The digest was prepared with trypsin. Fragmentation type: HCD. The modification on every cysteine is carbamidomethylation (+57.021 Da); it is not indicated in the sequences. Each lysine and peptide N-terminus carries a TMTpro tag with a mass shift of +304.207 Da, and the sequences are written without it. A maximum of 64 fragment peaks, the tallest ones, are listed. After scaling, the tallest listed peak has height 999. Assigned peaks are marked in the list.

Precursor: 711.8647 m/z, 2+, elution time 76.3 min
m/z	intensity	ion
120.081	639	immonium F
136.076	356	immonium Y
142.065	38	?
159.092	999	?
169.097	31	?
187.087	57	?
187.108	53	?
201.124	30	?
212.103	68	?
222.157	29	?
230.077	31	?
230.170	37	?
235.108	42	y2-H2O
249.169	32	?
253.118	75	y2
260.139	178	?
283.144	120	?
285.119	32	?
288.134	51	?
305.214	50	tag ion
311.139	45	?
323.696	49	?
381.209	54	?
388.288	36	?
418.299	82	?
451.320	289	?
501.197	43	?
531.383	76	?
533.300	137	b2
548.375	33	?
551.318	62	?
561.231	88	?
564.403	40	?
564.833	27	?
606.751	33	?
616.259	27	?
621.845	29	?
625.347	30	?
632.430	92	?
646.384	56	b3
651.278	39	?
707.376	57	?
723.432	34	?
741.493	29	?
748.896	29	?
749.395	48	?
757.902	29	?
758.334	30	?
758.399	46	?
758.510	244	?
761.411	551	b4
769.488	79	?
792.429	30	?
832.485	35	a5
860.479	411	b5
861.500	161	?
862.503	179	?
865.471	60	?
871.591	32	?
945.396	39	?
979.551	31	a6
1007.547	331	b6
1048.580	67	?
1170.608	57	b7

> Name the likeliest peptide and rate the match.
1. NNIDVFYFS [99%]

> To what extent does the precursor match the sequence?
Referenced to the computed m/z of 711.8649, the error is -0.2 ppm.

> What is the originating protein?
AP-1 complex subunit beta-1 (Ap1b1, O35643), residues 815 to 823 (other genes whose proteins hold it: 1).

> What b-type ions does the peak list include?
b2, b3, b4, b5, b6 and b7.

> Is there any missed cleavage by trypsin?
It has none.